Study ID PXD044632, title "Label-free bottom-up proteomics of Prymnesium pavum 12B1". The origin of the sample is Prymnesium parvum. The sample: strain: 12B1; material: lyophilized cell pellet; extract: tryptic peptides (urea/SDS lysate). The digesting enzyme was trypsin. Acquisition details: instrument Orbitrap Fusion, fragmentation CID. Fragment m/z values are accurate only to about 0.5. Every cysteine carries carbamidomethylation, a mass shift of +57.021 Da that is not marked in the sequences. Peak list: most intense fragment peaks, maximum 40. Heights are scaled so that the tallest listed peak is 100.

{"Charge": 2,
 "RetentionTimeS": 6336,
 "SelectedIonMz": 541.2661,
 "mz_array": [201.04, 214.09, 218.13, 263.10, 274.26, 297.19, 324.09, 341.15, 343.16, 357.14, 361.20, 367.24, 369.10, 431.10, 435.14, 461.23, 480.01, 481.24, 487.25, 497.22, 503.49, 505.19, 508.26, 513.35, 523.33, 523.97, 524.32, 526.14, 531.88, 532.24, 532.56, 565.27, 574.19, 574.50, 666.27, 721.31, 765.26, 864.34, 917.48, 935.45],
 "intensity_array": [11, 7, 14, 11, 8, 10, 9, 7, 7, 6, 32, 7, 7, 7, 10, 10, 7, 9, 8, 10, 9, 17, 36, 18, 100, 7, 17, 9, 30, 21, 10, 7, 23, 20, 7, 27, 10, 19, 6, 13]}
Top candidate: (fo)-GQFFGTVVAQ (confidence 90%)
Formula: C50H72N12O15
Share of listed intensity explained: 40%
Backbone bonds with an ion: 8 of 9
Protein: Uncharacterized protein (AB1Y20_017967, A0AB34JM48)
Protein's organism: Prymnesium parvum
Neutral mass: 1080.518 Da
Stretches of unproven order: G1-Q2
Assignments: 218.13 [y2], 574.19 [y6], 721.31 [y7], 214.09 [b2], 361.20 [b3], 508.26 [b4], 565.27 [b5], 666.27 [b6], 765.26 [b7], 864.34 [b8], 935.45 [b9], 201.04 [y2-NH3], 343.16 [b3-H2O], 917.48 [b9-H2O], 532.24 [precursor-H2O^2]